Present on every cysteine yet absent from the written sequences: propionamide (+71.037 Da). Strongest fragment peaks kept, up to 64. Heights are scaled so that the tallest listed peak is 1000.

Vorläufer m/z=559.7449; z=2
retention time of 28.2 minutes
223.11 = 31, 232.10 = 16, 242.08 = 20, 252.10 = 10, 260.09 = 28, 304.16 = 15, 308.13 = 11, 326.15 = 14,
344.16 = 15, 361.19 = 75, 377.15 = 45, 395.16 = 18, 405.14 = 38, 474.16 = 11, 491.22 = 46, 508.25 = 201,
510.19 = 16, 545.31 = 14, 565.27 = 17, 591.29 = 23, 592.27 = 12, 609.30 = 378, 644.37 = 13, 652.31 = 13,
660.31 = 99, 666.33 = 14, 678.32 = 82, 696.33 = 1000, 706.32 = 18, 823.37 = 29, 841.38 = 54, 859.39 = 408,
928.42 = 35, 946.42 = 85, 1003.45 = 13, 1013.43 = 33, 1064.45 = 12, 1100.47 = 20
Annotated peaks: y4 (609.30) | y5 (696.33) | y7 (946.42) | y8 (1003.45) | y4-H2O (591.29) | y4-NH3 (592.27) | y5-H2O (678.32) | y7-H2O (928.42)
Best hit: DGYSSRDYR
P(correct): 0.75
Competing matches: DGSYSRDYR, 0.05

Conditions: The sample was obtained from Homo sapiens. Conditions of this sample: material: cerebral cortex; clinical group: Alzheimer disease; extract: sarkosyl-insoluble fraction. Proteolytic enzyme: trypsin. The instrument in this experiment was timsTOF Pro.